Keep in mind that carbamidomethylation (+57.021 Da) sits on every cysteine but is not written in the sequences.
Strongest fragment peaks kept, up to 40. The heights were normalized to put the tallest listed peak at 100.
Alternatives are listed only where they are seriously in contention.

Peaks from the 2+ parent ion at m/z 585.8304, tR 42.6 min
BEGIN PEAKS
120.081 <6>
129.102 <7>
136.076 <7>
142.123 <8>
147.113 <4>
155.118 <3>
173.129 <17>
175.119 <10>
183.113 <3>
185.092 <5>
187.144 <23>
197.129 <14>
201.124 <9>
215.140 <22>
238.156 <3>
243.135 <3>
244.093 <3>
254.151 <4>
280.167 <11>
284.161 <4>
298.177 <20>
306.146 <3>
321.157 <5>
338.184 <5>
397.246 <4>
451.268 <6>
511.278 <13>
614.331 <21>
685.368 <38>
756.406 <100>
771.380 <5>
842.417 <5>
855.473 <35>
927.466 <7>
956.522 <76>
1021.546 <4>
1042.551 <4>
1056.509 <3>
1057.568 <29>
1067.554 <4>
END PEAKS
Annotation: 175.119 [y1 +R]; 338.184 [y2 +Y]; 451.268 [y3 +I]; 614.331 [y4 +Y]; 685.368 [y5 +A]; 756.406 [y6 +A]; 855.473 [y7 +V]; 956.522 [y8 +T]; 1057.568 [y9 +T]; 215.140 [b2 +IT]; 321.157 [y2-NH3]; 197.129 [b2-H2O]; 298.177 [b3-H2O]; 397.246 [b4-H2O]; 187.144 [a2]; 173.129 [internal-TV-CO]; 183.113 [internal-TV-H2O]; 201.124 [internal-TV]; 306.146 [internal-AAY]; 136.076 [immonium Y]
Possible identities:
- ITTVAAYIYR - almost certain
Explained intensity: 81% | Bond coverage: 9 of 9 | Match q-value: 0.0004 | Neutral mass: 1169.646 Da | Order not fixed by the main ion series: none

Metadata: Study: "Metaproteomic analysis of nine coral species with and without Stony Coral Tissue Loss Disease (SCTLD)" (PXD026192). Recorded for this sample: organism: Meandrina meandrites; material: coral nubbin (tissue with skeleton). Protein cleavage by trypsin. Instrument for these spectra: Orbitrap Fusion Lumos.